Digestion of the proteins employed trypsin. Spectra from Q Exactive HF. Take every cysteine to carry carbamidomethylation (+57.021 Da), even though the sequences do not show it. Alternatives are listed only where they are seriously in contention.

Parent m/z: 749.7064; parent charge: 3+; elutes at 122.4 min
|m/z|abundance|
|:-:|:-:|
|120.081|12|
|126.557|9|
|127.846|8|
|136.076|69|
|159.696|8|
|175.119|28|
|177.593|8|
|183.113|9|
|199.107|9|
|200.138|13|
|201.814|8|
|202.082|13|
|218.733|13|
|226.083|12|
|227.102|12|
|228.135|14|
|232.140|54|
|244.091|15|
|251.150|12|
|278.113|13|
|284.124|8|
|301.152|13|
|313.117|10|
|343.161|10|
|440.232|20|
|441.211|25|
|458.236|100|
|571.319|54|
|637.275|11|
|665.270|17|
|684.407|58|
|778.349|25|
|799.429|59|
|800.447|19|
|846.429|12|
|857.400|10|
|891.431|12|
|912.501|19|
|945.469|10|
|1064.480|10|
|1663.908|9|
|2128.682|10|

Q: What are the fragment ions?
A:
136.076  immonium Y
175.119  y1
199.107  internal PE-CO
200.138  internal IN-CO
202.082  internal NS
226.083  internal NE-H2O
227.102  internal PE
228.135  internal IN
232.140  y2
244.091  internal NE
251.150  internal HL
278.113  b2
284.124  internal PEG
343.161  internal NLD
441.211  y4-NH3
458.236  y4
571.319  y5
637.275  a5
665.270  b5
684.407  y6
778.349  b6
799.429  y7
891.431  b7

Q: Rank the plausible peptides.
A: YNSYHLINESNLDILPEGR
P(correct): 99%

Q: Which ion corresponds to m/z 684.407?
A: The peak at m/z 684.407 is the ion y6, which here means the last 6 residues (ILPEGR), charge 1+.

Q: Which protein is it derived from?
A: Erythronate-4-phosphate dehydrogenase (pdxB, B4EZF9, Proteus mirabilis), residues 183 to 201.